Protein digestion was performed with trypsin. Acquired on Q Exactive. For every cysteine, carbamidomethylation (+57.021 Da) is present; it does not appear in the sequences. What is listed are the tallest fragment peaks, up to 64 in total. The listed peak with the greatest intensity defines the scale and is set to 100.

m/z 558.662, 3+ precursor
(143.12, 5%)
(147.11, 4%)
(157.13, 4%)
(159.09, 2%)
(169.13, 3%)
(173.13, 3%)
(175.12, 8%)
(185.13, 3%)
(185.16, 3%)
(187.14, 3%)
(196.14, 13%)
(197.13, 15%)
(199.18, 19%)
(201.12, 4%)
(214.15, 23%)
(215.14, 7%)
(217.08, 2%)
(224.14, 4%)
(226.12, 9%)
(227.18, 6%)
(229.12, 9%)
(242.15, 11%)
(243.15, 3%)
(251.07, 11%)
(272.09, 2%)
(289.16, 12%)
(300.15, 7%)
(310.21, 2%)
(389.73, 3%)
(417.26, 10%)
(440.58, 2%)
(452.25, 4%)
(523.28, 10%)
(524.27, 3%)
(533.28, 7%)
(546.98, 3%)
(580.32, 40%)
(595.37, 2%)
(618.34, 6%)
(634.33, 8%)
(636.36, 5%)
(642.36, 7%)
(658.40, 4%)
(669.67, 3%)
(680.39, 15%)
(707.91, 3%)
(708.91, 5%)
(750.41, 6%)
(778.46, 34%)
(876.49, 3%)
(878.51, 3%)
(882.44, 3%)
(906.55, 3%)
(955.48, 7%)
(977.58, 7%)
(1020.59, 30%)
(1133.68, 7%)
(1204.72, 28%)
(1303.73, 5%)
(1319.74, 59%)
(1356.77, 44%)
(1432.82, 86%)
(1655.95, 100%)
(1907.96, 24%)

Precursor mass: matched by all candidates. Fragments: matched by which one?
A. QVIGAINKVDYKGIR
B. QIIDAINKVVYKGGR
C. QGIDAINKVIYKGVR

QIIDAINKVVYKGGR, choice B. Series b and y, matched ions: 1 for A, 13 for B and 2 for C.

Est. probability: 99%
Annotation: 1432.82 is y(13), 1319.74 is y(12), 580.32 is y(5), 778.46 is y(7), 1020.59 is y(9), 1204.72 is y(11), 214.15 is a(2), 199.18 is internal-II-CO, 289.16 is y(3), 242.15 is b(2), 417.26 is y(4), 523.28 is b(5)-H2O, 229.12 is internal-ID, 175.12 is y(1), 1133.68 is y(10), 977.58 is b(9)-H2O, 300.15 is internal-IDA, 227.18 is internal-II, 750.41 is b(7)-H2O, 157.13 is internal-AI-CO, 452.25 is b(4)-H2O, 224.14 is b(2)-H2O, 201.12 is internal-ID-CO, 524.27 is b(5)-NH3, 906.55 is y(8), 878.51 is b(8)-H2O, 185.13 is internal-AI, 707.91 is y(13)-H2O(2+), 389.73 is y(7)(2+), 243.15 is internal-NK, 440.58 is y(12)(3+)